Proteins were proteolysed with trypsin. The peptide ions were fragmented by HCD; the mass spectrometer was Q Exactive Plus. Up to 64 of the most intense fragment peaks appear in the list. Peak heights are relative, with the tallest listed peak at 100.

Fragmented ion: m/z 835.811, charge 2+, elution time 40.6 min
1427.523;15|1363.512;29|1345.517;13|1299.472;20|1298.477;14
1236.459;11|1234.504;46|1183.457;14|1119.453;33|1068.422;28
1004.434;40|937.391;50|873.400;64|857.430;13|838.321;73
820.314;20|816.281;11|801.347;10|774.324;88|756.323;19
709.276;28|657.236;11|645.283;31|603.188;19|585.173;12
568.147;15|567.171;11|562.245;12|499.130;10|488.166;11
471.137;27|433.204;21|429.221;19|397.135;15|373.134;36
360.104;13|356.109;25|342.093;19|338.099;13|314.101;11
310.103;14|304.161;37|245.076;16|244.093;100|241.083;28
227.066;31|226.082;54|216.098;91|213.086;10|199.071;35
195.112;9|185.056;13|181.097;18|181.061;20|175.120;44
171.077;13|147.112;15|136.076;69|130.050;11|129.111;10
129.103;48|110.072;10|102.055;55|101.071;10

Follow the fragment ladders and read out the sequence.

The precursor ion at m/z 835.811 carries charge 2+, so its neutral mass is 1669.607 Da.

y fragments, read from the C-terminus, starting with one water and one proton (19.018):
y1 175.120: +156.102 = R
y2 304.161: +129.041 = E
y3 433.204: +129.043 = E
y4 562.245: +129.041 = E
y5 709.276: +147.031 = M(+15.99)
y6 838.321: +129.045 = E
y7 937.391: +99.070 = V
y8 1068.422: +131.031 = M
y9 1183.457: +115.035 = D
y10 1298.477: +115.020 = D
y11 1427.523: +129.046 = E
From the end of the y ladder to the whole peptide (MH+): 243.09 = perhaps D + Q, or E + N, or G + W (order unknown)

b ladder (N-terminus first), start = proton (1.007):
b2 244.093: +243.086 = perhaps D + Q, or E + N, or G + W (order unknown)
b3 373.134: +129.041 = E
b4 488.166: +115.032 = D
b5 603.188: +115.022 = D

From these steps alone: <gap 243.086>EDDMVEM[+15.9949]EEER.

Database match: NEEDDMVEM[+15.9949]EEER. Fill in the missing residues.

243.086 Da is NE, whose residues add up to 243.086.
Its calculated mass is 1669.608 Da, and the precursor gives 1669.607.

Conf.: 0.99
Matched peaks:
102.055: imm. E
175.120: y1
216.098: a2
226.082: b2-H2O
227.066: b2-NH3
244.093: b2
245.076: ED internal
304.161: y2
342.093: EDD-H2O internal
356.109: b3-NH3
360.104: EDD internal
373.134: b3
433.204: y3
471.137: b4-NH3
488.166: b4
562.245: y4
585.173: b5-H2O
603.188: b5
645.283: y5-CH4SO
709.276: y5
774.324: y6-CH4SO
820.314: y6-H2O
838.321: y6
937.391: y7
1004.434: y8-CH4SO
1068.422: y8
1119.453: y9-CH4SO
1183.457: y9
1298.477: y10
1299.472: y10 13C
1427.523: y11